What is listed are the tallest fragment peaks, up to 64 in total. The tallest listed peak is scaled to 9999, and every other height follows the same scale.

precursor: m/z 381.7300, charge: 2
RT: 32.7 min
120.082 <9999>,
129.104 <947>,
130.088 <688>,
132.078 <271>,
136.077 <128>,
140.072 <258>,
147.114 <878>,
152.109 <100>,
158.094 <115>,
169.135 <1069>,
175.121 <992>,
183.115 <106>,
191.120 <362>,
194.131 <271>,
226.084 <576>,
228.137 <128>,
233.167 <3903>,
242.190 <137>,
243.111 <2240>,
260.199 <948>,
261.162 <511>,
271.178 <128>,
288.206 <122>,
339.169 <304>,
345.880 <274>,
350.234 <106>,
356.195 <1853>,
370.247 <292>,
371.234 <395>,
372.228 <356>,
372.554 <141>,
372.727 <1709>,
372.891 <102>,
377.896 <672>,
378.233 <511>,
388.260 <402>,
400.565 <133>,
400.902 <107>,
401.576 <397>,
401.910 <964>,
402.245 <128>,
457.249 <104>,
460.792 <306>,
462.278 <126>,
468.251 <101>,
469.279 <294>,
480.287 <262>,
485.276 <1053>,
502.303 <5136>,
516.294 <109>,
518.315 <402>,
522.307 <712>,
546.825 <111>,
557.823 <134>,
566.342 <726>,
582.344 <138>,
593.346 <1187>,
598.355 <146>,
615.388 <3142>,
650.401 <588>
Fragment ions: 147.114 y1, 260.199 y2, 388.260 y3, 502.303 y4, 615.388 y5, 261.162 b2, 129.104 y1-H2O, 130.088 y1-NH3, 242.190 y2-H2O, 370.247 y3-H2O, 371.234 y3-NH3, 485.276 y4-NH3, 598.355 y5-NH3, 233.167 a2, 372.727 prec-H2O^2, 228.137 int. LN, 243.111 int. NQ, 356.195 int. LNQ, 469.279 int. LNQI, 120.082 imm. F
Suggested sequence: FLNQIK, 75%; FINQLK, 15%
The I/L forms fit the peaks equally well.
Precursor neutral mass: 761.445 Da

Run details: Sample organism: Homo sapiens. Peptides were produced with trypsin as the protease. The data were collected using HCD fragmentation.